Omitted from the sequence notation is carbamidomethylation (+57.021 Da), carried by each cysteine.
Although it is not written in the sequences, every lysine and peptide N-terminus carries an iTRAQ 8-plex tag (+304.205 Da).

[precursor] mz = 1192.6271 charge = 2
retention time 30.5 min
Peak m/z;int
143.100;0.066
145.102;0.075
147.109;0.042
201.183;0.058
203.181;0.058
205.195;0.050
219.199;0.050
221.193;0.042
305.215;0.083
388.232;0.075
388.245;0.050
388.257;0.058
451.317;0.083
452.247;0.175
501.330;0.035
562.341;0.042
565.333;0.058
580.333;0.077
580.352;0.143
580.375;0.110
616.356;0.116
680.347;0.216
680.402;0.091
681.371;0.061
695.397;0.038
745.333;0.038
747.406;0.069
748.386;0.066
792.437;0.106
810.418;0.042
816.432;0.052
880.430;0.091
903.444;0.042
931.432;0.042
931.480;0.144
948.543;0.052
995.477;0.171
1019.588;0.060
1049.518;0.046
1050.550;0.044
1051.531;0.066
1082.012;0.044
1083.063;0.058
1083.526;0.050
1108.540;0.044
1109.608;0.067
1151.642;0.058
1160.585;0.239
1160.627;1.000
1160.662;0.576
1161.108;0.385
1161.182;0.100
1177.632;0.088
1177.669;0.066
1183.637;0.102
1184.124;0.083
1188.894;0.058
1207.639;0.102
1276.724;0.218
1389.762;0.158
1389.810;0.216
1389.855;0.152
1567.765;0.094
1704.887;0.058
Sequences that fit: {"M[Oxidation]LDAEDIVGTARPDEK": "99%"}
Elemental formula: C87[13C]14H170N26[15N]2O35S | Calculated monoisotopic mass: 2383.2514 Da | Precursor error: -4.9 ppm | Matched intensity: 49% | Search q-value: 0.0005 | Residues whose order the peaks leave open: A4-E5, G9-T10
Ions assigned: 305.215 (intact tag), 451.317 (y1), 452.247 (b1), 501.330 (b2-CH4SO), 562.341 (y2-H2O), 565.333 (b2), 580.333 (y8-H2O²⁺), 580.352 (y2), 616.356 (b3-CH4SO), 680.347 (b3), 695.397 (y3), 792.437 (y4), 880.430 (b5), 948.543 (y5), 995.477 (b6), 1019.588 (y6), 1108.540 (b7), 1160.627 (y8-NH3), 1177.632 (y8), 1183.637 (precursor-H2O²⁺), 1184.124 (precursor-NH3²⁺), 1207.639 (b8), 1276.724 (y9), 1389.810 (y10), 1704.887 (y13)

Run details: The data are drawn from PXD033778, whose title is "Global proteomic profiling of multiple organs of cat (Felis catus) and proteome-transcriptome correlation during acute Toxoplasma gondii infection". This sample is of Felis catus origin. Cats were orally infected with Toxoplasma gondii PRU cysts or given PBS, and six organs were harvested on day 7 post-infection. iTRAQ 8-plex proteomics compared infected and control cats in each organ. Sample details: time: 7 days post-infection. Enzymatic digestion was performed using trypsin. Acquired on TripleTOF 5600.